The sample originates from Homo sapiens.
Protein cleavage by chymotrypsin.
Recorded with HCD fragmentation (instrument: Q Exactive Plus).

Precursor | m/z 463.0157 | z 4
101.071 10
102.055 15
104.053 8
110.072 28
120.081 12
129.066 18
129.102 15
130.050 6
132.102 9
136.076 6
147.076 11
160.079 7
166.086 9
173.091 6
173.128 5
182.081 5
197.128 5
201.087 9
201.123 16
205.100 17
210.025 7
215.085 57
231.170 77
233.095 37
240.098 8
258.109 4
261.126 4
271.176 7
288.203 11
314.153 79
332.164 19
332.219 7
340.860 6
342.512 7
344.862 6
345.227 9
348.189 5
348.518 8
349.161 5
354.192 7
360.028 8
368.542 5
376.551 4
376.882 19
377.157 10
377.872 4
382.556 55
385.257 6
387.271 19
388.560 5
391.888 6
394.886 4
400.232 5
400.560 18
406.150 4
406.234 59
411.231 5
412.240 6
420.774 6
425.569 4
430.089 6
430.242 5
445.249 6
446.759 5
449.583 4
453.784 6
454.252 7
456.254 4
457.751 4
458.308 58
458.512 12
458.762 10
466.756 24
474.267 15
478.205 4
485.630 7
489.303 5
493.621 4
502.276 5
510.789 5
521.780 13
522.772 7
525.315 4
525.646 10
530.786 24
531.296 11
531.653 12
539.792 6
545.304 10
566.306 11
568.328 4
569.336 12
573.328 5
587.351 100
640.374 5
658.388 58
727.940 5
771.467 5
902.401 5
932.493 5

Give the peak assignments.
y1 +L 132.102, y2 +R 288.203, y3 +V 387.271, y4 +A 458.308, y5 +E 587.351, y6 +A 658.388, y7 +I 771.467, y13++ 727.940, y13+++ 485.630, b2 +EQ 258.109, b9++ 539.792, y2-NH3 271.176, y5-H2O 569.336, y6-H2O 640.374, b2-H2O 240.098, b3-H2O 377.157, b4-H2O 478.205, b8-H2O++ 466.756, b9-H2O++ 530.786, a1 102.055, precursor-H2O++++ 458.512, precursor-NH3++++ 458.762, internal EAVR 456.254, Imm-Q 101.071, Imm-H 110.072

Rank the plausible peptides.
EQHTVRAKQIAEAVRL
Chance of being right: 0.99

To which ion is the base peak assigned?
Peak m/z 587.351 -> y5: the last 5 residues (EAVRL), charge 1+.

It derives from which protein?
Mitofusin-2 (MFN2, O95140), residues 359 to 374.

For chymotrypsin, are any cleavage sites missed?
It has none.

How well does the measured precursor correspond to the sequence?
Error +0.4 ppm vs. calculated m/z 463.0155.